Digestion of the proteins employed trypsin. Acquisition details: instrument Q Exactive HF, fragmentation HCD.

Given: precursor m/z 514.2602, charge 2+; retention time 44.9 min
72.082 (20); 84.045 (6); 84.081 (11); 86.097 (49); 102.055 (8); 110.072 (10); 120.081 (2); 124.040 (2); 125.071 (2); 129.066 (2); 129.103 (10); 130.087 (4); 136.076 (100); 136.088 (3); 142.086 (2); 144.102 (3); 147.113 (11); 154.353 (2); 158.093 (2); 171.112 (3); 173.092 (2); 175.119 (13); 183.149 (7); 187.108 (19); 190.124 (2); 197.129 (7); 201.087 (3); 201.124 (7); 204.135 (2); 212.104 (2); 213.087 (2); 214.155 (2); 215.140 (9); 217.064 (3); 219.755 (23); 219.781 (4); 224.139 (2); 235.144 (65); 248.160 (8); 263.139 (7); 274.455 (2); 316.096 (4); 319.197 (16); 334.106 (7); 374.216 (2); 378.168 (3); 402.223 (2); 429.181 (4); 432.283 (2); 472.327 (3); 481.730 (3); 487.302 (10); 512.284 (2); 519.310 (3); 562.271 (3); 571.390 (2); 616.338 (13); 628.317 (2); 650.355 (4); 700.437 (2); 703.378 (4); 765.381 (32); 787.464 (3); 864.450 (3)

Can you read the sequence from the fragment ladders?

Converting the precursor at m/z 514.2602 (2+) to neutral mass gives 1026.506 Da.

We read the y series from the C-terminus, starting from water plus a proton (19.018):
y1 147.113: +128.095 = K
y2 248.160: +101.047 = T
y3 319.197: +71.037 = A
y4 432.283: +113.086 = L/I
y5 519.310: +87.027 = S
y6 650.355: +131.045 = M
y7 765.381: +115.026 = D
y8 864.450: +99.069 = V
Difference between MH+ and the last y ion: 163.06 = Y

b series, N-terminal end first, starting from the mass of a proton (1.007):
b2 263.139: +262.132 = a gap that may be V + Y (this step gives no order)
b3 378.168: +115.029 = D

Match = YVDMSIATK, mass (calc.) = 1026.506 Da. Note that the steps do not separate L from I.

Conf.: 99%
Peak annotations: 136.076 [Imm-Y], 235.144 [a2], 86.097 [Imm-L/I], 765.381 [y7], 72.082 [Imm-V], 319.197 [y3], 84.081 [Imm-K-17], 147.113 [y1], 129.103 [y1-18], 248.160 [y2], 263.139 [b2], 201.124 [int. SI], 334.106 [int. DMS], 130.087 [y1-17], 316.096 [int. DMS-18], 650.355 [y6], 378.168 [b3], 864.450 [y8], 519.310 [y5], 173.092 [int. AT], 432.283 [y4]